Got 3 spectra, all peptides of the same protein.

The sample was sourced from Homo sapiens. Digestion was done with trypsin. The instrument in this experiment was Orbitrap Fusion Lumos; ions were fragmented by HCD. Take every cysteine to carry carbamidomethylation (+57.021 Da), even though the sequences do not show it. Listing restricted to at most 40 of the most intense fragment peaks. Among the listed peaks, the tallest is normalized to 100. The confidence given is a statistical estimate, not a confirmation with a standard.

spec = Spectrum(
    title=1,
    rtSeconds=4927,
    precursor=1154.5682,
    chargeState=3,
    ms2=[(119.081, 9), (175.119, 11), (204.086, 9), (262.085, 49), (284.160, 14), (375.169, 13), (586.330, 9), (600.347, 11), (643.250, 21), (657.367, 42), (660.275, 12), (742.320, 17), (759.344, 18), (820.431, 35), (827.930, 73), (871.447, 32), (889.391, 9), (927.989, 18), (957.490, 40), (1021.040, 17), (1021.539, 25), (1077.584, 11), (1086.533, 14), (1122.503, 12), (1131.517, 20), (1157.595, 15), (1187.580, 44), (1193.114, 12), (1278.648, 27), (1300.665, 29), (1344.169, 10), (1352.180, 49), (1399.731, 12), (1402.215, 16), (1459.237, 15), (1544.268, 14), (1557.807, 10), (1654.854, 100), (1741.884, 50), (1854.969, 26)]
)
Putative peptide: TCIGNNVFGNACISVLSPGTVITEHYGPTNIR
Assignment confidence: 99%
Matched peaks: 175.119: y1, 262.085: b2, 375.169: b3, 600.347: y5, 643.250: b6-NH3, 657.367: y6, 660.275: b6, 742.320: b7-NH3, 759.344: b7, 820.431: y7, 827.930: y15++, 871.447: y16++, 889.391: b8-NH3, 927.989: y17++, 957.490: y8, 1021.040: y19++, 1021.539: y19++ 13C, 1077.584: y20++, 1086.533: y9, 1157.595: y21++, 1187.580: y10, 1193.114: y22++, 1278.648: y24++, 1300.665: y11, 1352.180: y25++, 1399.731: y12, 1544.268: y29++, 1557.807: y14, 1654.854: y15, 1741.884: y16, 1854.969: y17

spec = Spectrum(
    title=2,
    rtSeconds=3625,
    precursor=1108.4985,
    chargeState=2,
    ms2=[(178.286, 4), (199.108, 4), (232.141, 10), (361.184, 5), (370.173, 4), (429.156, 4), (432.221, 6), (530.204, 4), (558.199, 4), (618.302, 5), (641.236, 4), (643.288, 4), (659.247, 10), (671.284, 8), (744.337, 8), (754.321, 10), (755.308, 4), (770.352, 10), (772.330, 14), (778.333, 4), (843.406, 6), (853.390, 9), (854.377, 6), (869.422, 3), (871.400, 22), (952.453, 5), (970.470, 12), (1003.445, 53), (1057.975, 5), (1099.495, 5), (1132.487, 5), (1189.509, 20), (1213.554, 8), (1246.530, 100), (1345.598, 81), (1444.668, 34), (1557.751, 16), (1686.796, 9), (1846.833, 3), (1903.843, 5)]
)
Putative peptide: TPNGCELVVGGEPQCWAEGR
Assignment confidence: 99%
Matched peaks: 199.108: b2, 232.141: y2, 361.184: y3, 370.173: b4, 429.156: int PNGC, 432.221: y4, 530.204: b5, 558.199: int PNGCE, 618.302: y5, 641.236: b6-H2O, 659.247: b6, 671.284: int PNGCEL, 744.337: a7, 754.321: b7-H2O, 755.308: b7-NH3, 772.330: b7, 778.333: y6, 843.406: a8, 853.390: b8-H2O, 854.377: b8-NH3, 871.400: b8, 952.453: b9-H2O, 970.470: b9, 1003.445: y8, 1057.975: y19++, 1099.495: precursor-H2O++, 1132.487: y9, 1189.509: y10, 1213.554: b12, 1246.530: y11, 1345.598: y12, 1444.668: y13, 1557.751: y14, 1686.796: y15, 1846.833: y16, 1903.843: y17

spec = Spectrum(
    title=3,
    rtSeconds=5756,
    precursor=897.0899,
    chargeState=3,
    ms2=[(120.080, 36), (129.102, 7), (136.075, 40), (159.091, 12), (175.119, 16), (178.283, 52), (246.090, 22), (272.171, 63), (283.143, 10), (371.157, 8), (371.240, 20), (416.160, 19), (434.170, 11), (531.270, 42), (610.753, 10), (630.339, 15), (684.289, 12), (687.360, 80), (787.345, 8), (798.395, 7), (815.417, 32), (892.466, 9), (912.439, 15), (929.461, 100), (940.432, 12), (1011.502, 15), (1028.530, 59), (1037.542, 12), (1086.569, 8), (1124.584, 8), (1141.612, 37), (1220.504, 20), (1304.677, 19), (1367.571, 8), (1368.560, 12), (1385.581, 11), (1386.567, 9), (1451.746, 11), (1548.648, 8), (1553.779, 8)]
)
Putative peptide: MNSTPSGEWFTFYLVNQGVCVPR
Assignment confidence: 99%
Matched peaks: 120.080: imm. F, 136.075: imm. Y, 159.091: imm. W, 175.119: y1, 246.090: b2, 272.171: y2, 371.157: int PSGE, 371.240: y3, 416.160: b4-H2O, 434.170: b4, 531.270: y4, 630.339: y5, 687.360: y6, 798.395: y7-NH3, 815.417: y7, 912.439: y8-NH3, 929.461: y8, 1011.502: y9-NH3, 1028.530: y9, 1124.584: y10-NH3, 1141.612: y10, 1220.504: b11-H2O, 1304.677: y11, 1367.571: b12-H2O, 1368.560: b12-NH3, 1385.581: b12, 1451.746: y12, 1548.648: b13

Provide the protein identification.
Aspartate beta-hydroxylase domain-containing protein 2 (ASPHD2, Q6ICH7).

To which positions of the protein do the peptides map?
MNSTPSGEWFTFYLVNQGVCVPR (220-242), TCIGNNVFGNACISVLSPGTVITEHYGPTNIR (259-290), TPNGCELVVGGEPQCWAEGR (299-318).

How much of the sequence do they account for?
The sequence coverage is 75 of 369 residues, equal to 20%.